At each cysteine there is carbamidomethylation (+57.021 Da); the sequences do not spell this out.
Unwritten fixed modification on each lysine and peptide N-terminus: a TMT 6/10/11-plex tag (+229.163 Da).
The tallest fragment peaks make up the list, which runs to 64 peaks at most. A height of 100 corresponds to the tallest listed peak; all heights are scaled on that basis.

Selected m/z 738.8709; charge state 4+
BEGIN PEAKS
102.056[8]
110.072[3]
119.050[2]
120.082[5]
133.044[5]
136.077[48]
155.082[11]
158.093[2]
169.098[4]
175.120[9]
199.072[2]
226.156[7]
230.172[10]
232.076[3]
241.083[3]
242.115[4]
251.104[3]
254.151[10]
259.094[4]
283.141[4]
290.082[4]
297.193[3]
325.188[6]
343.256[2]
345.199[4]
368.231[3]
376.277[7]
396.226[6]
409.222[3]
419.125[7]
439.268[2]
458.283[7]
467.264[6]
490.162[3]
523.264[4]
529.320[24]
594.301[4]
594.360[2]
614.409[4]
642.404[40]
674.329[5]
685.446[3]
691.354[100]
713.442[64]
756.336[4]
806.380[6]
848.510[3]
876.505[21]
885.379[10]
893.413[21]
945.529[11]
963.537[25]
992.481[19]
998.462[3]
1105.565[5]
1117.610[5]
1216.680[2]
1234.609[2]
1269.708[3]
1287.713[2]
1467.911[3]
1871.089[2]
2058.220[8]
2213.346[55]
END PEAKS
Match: DLALAYSPGVAAACEEIVSDPANSFR
Probability: 99%
Modified residues: only the fixed ones; Formula: C126[13C]4H203N32[15N]O43S; Calculated monoisotopic mass: 2951.4538 Da; Precursor mass error: +0.2 ppm; Share of listed intensity explained: 82%; Bonds covered: 20 of 25; Taxon: Cupriavidus necator; Neutral mass: 2951.454 Da; Residues the ladder does not order: P8-G9, A12-E15, S24-F25
Matched peaks: {"175.120": "y(1) +R", "409.222": "y(3) +SF", "523.264": "y(4) +N", "594.301": "y(5) +A", "691.354": "y(6) +P", "806.380": "y(7) +D", "893.413": "y(8) +S", "992.481": "y(9) +V", "1105.565": "y(10) +I", "1234.609": "y(11) +E", "345.199": "b(1) +D", "458.283": "b(2) +L", "529.320": "b(3) +A", "642.404": "b(4) +L", "713.442": "b(5) +A", "876.505": "b(6) +Y", "963.537": "b(7) +S", "1117.610": "b(9) +PG", "1216.680": "b(10) +V", "1287.713": "b(11) +A", "158.093": "y(1)-NH3", "674.329": "y(6)-NH3", "945.529": "b(7)-H2O", "1269.708": "b(11)-H2O", "614.409": "a(4)", "685.446": "a(5)", "848.510": "a(6)", "155.082": "int(PG)", "169.098": "int(PA)", "232.076": "int(AC)", "241.083": "int(EE-H2O)", "242.115": "int(SPG)", "251.104": "int(YS)", "254.151": "int(PGV)", "259.094": "int(EE)", "283.141": "int(PAN)", "290.082": "int(CE)", "325.188": "int(PGVA)", "396.226": "int(PGVAA)", "419.125": "int(CEE)", "467.264": "int(PGVAAA)", "490.162": "int(ACEE)", "102.056": "E immonium", "120.082": "F immonium", "133.044": "C(cam) immonium", "136.077": "Y immonium", "230.172": "intact tag"}

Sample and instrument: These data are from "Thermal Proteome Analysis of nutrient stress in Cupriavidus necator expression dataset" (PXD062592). Organism of origin: Cupriavidus necator H16. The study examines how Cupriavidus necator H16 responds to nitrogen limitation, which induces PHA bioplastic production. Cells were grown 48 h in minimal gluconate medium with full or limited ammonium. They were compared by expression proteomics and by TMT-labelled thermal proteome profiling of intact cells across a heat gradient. Cells lysed in urea or heated over a 30–100 °C gradient then lysed; tryptic digestion, TMT-10plex labelling for thermal profiling; nano-LC C18, 300 min gradient; Q Exactive positive mode, top-12 DDA HCD; MaxQuant search. The protease here was trypsin. The experiment used Q Exactive as its mass spectrometer. Where isotope peaks gave a fragment's charge, it was converted to its singly charged m/z.